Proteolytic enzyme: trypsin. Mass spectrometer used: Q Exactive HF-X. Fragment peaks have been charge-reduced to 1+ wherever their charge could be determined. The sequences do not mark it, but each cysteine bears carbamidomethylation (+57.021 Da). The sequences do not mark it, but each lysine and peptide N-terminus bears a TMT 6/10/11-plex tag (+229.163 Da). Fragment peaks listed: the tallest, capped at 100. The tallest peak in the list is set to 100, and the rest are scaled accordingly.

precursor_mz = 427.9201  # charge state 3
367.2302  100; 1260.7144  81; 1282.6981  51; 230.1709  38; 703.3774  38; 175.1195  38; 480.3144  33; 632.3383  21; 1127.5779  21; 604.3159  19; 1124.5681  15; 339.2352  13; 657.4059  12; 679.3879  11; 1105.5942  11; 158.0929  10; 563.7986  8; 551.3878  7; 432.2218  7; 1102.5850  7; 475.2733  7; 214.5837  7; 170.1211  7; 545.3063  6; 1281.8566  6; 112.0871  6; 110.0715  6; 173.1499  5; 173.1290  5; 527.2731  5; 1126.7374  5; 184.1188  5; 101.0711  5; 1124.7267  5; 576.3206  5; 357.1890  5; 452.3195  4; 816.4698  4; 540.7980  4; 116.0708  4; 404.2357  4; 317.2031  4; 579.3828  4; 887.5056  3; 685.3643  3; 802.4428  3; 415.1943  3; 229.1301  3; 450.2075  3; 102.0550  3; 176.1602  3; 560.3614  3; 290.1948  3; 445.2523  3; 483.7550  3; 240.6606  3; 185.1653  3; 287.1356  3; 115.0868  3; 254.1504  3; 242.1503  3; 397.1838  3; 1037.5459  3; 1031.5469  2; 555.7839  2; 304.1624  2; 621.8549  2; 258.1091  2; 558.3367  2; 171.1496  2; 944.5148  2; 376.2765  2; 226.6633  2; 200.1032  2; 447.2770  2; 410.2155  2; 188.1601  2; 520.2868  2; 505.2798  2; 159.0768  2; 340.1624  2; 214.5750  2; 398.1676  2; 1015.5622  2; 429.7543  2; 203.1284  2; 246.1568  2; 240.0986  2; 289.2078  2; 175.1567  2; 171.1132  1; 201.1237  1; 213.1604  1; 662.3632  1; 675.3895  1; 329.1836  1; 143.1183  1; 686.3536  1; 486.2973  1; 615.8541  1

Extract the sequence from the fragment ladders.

A neutral mass of 1280.738 Da follows from the precursor at m/z 427.9201 with charge 3+.

y ions in order from the C-terminus, measured from water plus a proton (19.018):
y1 175.1195: +156.1017 = R
y2 304.1624: +129.0429 = E
y3 432.2218: +128.0594 = Q
y4 545.3063: +113.0845 = L/I
y5 632.3383: +87.0320 = S
y6 703.3774: +71.0391 = A
y7 802.4428: +99.0654 = V
How far from the last y ion to MH+? 479.30 = perhaps H + L/I, after taking off the terminal +229.16 (order unknown)

b ions in order from the N-terminus, measured from a proton (1.007):
b1 367.2302: +366.2229 = H with the terminal +229.16
b2 480.3144: +113.0842 = L/I
b3 579.3828: +99.0684 = V

Result: HIVASLQER, 1280.740 Da (calculated). Note that the steps do not separate L from I.

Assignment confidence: 0.99
Peak identities: 175.1195 y1 | 304.1624 y2 | 432.2218 y3 | 545.3063 y4 | 632.3383 y5 | 703.3774 y6 | 802.4428 y7 | 367.2302 b1 | 184.1188 b1^2 | 480.3144 b2 | 240.6606 b2^2 | 579.3828 b3 | 290.1948 b3^2 | 158.0929 y1-17 | 287.1356 y2-17 | 415.1943 y3-17 | 685.3643 y6-18 | 686.3536 y6-17 | 339.2352 a1 | 452.3195 a2 | 551.3878 a3 | 143.1183 int. VA-28 | 159.0768 int. AS | 171.1132 int. VA | 173.1290 int. SL-28 | 185.1653 int. IV-28 | 201.1237 int. SL | 213.1604 int. IV | 240.0986 int. QE-18 | 242.1503 int. LQ | 258.1091 int. QE | 329.1836 int. SLQ | 101.0711 Q immonium | 102.0550 E immonium | 110.0715 H immonium | 112.0871 R-17 immonium | 230.1709 whole tag